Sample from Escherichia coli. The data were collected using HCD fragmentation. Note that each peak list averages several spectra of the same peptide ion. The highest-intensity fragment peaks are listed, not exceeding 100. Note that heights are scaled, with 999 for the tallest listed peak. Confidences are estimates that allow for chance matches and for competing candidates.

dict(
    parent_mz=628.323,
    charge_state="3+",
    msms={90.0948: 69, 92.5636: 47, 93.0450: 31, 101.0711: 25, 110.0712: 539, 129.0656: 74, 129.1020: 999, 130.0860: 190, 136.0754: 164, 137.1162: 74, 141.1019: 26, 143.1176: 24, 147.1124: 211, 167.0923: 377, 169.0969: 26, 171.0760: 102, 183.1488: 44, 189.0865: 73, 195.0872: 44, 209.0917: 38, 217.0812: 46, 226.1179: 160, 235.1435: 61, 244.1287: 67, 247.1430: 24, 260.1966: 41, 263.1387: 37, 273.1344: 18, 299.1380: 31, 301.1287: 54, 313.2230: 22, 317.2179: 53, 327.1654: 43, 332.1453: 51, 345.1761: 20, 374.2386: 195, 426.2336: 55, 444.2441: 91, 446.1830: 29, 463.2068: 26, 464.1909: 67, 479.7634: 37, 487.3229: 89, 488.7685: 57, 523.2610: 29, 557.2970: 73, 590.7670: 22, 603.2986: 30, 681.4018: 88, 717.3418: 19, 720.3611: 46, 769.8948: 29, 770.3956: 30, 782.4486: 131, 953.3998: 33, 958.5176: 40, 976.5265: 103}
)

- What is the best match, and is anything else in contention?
  TDKVYYHH(cam)TGHIGGIK
Est. probability: 0.98

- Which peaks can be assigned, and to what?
  imm. H (110.07); y1-H2O (129.10); y1-NH3 (130.09); imm. Y (136.08); y1 (147.11); int(GH-CO) (167.09); a2 (189.09); int(GH) (195.09); b2 (217.08); int(VY-CO) (235.14); int(DK) (244.13); y2 (260.20); int(VY) (263.14); int(YH-CO) (273.13); int(YH) (301.13); y3 (317.22); b3-H2O (327.17); int(HH(cam)) (332.15); b3 (345.18); y4 (374.24); b4-H2O (426.23); b4 (444.24); int(YYH) (464.19); y9-H2O 2+ (479.76); y5 (487.32); y9 2+ (488.77); y10 2+ (557.30); y7 (681.40); y12 2+ (720.36); y13 2+ (769.89); y13 2+ isotope (770.40); y8 (782.45); y9-H2O (958.52); y9 (976.53)

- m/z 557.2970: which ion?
  m/z 557.2970 is y10 2+: the last 10 residues (HHTGHIGGIK), charge 2+.